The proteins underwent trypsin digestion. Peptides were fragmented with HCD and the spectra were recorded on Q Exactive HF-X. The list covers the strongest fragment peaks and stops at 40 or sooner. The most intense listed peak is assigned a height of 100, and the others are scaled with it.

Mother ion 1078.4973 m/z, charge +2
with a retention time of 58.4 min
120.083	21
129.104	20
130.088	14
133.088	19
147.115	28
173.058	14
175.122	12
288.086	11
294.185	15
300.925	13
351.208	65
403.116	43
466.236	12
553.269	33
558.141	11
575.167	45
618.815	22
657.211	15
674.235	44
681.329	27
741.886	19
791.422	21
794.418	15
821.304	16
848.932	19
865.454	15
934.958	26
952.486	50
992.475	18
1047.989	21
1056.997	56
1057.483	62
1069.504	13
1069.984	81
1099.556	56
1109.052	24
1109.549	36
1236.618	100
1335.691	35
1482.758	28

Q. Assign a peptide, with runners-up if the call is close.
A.
#1 (+43.01)-EDGDDVFVHFSAIQSDGFK, probability 0.90

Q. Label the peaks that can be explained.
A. 147.12 -> y1, 294.19 -> y2, 351.21 -> y3, 466.24 -> y4, 553.27 -> y5, 681.33 -> y6, 794.42 -> y7, 865.45 -> y8, 952.49 -> y9, 1099.56 -> y10, 1236.62 -> y11, 618.82 -> y11²⁺, 1335.69 -> y12, 1482.76 -> y13, 741.89 -> y13²⁺, 791.42 -> y14²⁺, 848.93 -> y15²⁺, 934.96 -> y17²⁺, 992.48 -> y18²⁺, 173.06 -> b1, 288.09 -> b2, 575.17 -> b5, 674.24 -> b6, 821.30 -> b7, 129.10 -> y1-H2O, 130.09 -> y1-NH3, 1069.98 -> precursor-NH3²⁺, 403.12 -> internal DGDD, 120.08 -> F immonium

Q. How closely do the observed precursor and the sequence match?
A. Theory gives m/z 1078.4820; the error is then +14.2 ppm.

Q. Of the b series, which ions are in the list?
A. b1, b2, b5, b6 and b7.

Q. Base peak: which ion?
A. Peak m/z 1236.618 -> y11: the last 11 residues (HFSAIQSDGFK), charge 1+.